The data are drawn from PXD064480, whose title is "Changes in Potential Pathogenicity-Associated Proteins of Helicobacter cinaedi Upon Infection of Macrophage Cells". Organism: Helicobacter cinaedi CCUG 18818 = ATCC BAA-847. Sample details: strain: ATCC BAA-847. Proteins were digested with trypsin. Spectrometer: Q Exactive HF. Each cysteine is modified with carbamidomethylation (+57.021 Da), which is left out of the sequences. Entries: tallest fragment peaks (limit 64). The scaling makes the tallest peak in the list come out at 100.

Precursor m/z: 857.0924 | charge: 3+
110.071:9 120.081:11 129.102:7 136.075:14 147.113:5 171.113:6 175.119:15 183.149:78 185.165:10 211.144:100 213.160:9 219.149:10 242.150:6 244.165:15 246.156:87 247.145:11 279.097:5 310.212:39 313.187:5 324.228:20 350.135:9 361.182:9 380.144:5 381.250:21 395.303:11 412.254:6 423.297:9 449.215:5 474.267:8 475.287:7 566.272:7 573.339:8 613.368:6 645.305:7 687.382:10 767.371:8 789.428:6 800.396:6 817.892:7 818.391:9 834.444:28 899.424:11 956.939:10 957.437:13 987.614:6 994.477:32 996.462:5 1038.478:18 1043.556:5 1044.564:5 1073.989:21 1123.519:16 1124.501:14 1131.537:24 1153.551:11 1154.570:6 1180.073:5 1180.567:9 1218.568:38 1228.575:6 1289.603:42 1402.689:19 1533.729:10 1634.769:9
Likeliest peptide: IPLVAYDYTMLASHCFNVLDAR (99%)
Molecular formula: C116H177N29O33S2 | Calculated monoisotopic mass: 2568.2505 Da | Intensity explained: 86% | Bond coverage: 20 of 21 | Protein: Glycine--tRNA ligase alpha subunit (glyQ, A0AAI8QGE5) | Protein's organism: Helicobacter cinaedi | Precursor neutral mass: 2568.255 Da | Residues whose order the peaks leave open: I1-P2
Fragment assignments: 211.144 -> b2, 246.156 -> y2, 183.149 -> a2, 1289.603 -> y11, 310.212 -> int(PLV), 1218.568 -> y10, 994.477 -> y8, 834.444 -> y7, 1131.537 -> y9, 1073.989 -> y18²⁺, 381.250 -> int(PLVA), 324.228 -> b3, 1402.689 -> y12, 1038.478 -> y17²⁺, 1123.519 -> y19²⁺, 175.119 -> y1, 136.075 -> immonium Y, 957.437 -> y16²⁺ 13C, 395.303 -> a4, 899.424 -> y15²⁺, 1153.551 -> b20-H2O²⁺, 120.081 -> immonium F, 956.939 -> y16²⁺, 687.382 -> y6, 185.165 -> int(LV-CO), 1533.729 -> y13, 350.135 -> int(AYD), 110.071 -> immonium H, 818.391 -> y14²⁺ 13C, 361.182 -> y3, 1180.567 -> y20²⁺ 13C, 213.160 -> int(LV), 1634.769 -> y14, 423.297 -> b4, 767.371 -> y13²⁺, 474.267 -> y4, 573.339 -> y5, 817.892 -> y14²⁺, 645.305 -> y11²⁺, 566.272 -> y9²⁺, 171.113 -> int(VA), 279.097 -> int(YD), 1180.073 -> y20²⁺, 380.144 -> int(DYT)